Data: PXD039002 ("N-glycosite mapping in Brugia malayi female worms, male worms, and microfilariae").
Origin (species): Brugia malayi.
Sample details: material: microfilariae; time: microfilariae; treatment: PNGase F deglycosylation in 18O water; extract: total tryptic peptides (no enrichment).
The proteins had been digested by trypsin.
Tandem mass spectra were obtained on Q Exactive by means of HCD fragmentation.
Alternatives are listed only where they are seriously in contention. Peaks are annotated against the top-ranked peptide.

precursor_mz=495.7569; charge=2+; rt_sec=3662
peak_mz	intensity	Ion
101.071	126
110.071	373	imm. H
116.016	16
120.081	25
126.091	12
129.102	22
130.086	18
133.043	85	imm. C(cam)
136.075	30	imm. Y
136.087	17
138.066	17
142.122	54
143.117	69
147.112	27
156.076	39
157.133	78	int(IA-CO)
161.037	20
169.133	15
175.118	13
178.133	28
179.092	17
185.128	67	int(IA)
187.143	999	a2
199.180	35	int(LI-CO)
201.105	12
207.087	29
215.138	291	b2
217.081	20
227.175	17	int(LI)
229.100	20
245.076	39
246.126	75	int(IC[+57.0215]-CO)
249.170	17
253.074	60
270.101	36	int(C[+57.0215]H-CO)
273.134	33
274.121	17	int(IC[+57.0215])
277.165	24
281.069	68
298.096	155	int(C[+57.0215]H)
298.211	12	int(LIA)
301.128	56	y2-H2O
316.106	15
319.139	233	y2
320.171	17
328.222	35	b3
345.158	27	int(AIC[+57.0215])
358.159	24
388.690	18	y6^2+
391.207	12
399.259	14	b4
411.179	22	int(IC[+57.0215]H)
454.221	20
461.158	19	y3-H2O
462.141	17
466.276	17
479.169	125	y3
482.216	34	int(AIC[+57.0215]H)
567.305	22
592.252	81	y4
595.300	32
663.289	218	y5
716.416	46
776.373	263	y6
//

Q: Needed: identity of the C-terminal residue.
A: Tyrosine (Y).

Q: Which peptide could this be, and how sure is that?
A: TLIAIC[+57.0215]HY - 0.98

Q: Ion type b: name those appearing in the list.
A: b2, b3 and b4.

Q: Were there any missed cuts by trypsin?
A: Zero missed sites.